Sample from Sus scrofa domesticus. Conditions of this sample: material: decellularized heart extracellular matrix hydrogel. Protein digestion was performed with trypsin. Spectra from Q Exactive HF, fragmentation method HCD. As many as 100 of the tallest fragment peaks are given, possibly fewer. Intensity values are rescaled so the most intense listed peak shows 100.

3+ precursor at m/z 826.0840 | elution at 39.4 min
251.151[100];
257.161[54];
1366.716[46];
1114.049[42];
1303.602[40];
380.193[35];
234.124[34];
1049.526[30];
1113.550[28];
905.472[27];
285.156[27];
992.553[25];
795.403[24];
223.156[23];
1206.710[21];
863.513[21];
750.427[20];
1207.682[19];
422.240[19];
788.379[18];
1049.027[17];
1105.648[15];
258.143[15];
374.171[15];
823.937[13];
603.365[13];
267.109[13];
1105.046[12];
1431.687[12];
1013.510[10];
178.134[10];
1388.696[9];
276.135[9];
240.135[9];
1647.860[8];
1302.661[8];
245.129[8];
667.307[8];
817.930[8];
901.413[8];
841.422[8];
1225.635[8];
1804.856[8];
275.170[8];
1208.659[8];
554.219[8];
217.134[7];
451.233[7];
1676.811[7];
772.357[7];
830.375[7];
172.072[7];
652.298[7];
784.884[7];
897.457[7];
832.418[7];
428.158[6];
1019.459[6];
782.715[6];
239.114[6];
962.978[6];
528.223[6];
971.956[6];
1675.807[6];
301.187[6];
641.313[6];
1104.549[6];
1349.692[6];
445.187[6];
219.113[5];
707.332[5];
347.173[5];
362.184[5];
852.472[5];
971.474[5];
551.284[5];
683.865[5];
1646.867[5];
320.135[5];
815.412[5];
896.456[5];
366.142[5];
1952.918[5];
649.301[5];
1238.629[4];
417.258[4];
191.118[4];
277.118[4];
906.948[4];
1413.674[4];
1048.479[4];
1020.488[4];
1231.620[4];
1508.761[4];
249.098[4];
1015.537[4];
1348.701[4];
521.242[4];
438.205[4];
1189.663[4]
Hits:
#1 LHEATDYPWRPTLTPFEFQK: 99%
Modified residues: none | Formula: C117H166N28O32 | Theoretical neutral mass: 2475.2223 Da | Mass error: +3.2 ppm | Cleavages seen: 11 of 19 | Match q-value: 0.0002
Explained peaks: a(2) at 223.156, b(2) at 251.151, y(2)-H2O at 257.161, y(2)-NH3 at 258.143, y(2) at 275.170, b(3)-H2O at 362.184, int(PFE) at 374.171, b(3) at 380.193, y(3) at 422.240, b(4) at 451.233, int(PFEF) at 521.242, y(4) at 551.284, b(6)-H2O at 649.301, b(6) at 667.307, y(6) at 795.403, y(13)++ at 823.937, b(7) at 830.375, b(14)-H2O++ at 832.418, b(14)++ at 841.422, y(7) at 896.456, y(14)++ at 905.472, y(15)++ at 962.978, y(16)++ at 1013.510, y(17)++ at 1049.027, y(17)++ isotope at 1049.526, y(18)-H2O++ at 1104.549, y(18)-NH3++ at 1105.046, y(18)++ at 1113.550, y(18)++ isotope at 1114.049, y(13) at 1646.867, y(13) isotope at 1647.860